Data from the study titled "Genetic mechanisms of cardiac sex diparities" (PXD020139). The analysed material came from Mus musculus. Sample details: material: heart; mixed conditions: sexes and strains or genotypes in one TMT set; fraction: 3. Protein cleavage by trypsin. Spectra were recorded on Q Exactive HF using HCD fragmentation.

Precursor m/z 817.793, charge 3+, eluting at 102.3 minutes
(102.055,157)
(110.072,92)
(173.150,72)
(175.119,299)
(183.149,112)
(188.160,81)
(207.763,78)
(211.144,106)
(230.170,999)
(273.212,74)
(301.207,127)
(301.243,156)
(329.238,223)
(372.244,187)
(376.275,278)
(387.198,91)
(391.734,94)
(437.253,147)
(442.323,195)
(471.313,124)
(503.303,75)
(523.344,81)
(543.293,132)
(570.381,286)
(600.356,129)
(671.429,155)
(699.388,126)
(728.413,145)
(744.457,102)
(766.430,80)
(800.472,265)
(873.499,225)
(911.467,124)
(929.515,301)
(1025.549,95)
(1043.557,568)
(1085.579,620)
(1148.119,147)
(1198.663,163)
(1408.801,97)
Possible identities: {"(tmt)-VLQTEENPLLPDEK(tmt)PDR": "99%"}
Cleavages seen: 13 of 16
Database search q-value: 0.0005
Species: Mus musculus
Precursor neutral mass: 2450.357 Da
Residues the ladder does not order: P8-L9, P11-D12, P15-D16
Fragment assignments: imm E (102.055), y1 (175.119), PL-28 internal (183.149), PL internal (211.144), whole tag (230.170), a1 (301.243), b1 (329.238), y3 (387.198), y5^2 (437.253), b2 (442.323), y7^2 (543.293), b3 (570.381), b4 (671.429), PDEK(tmt) internal (699.388), y4 (744.457), b5 (800.472), y5 (873.499), PDEK(tmt)PD internal (911.467), b6 (929.515), b7-18 (1025.549), b7 (1043.557), y7 (1085.579), y8 (1198.663), y10 (1408.801)